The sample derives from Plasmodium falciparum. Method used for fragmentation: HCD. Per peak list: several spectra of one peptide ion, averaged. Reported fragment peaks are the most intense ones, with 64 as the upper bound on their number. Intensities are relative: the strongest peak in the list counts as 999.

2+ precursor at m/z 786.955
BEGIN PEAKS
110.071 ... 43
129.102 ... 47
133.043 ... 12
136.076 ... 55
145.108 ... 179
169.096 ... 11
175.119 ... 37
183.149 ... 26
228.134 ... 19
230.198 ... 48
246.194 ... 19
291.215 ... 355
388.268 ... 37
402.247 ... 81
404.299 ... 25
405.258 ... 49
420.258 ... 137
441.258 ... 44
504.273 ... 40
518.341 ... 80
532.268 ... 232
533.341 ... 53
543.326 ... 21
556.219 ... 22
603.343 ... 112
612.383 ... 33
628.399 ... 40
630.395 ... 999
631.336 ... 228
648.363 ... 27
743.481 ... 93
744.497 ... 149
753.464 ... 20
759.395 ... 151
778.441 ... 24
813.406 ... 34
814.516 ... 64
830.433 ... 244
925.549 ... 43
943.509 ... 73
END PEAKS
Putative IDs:
- (itraq4)-IC(cam)NVQAIPLEK(itraq4) (confidence 99%)
PTMs: an iTRAQ 4-plex tag on the N-terminus, carbamidomethylation on C2 and an iTRAQ 4-plex tag on K11
Backbone bonds with an ion: 8 of 10
Ions assigned: y1 at 291.215, y2 at 420.258, y3 at 533.341, y4 at 630.395, y5 at 743.481, y6 at 814.516, b3 at 532.268, b4 at 631.336, b5 at 759.395, b6 at 830.433, b7 at 943.509, y2-H2O at 402.247, y4-H2O at 612.383, y7-NH3 at 925.549, b6-NH3 at 813.406, a1 at 230.198, a3 at 504.273, a4 at 603.343, parent-NH3++ at 778.441, VQ internal at 228.134, imm(C(cam)) at 133.043, cleaved tag at 145.108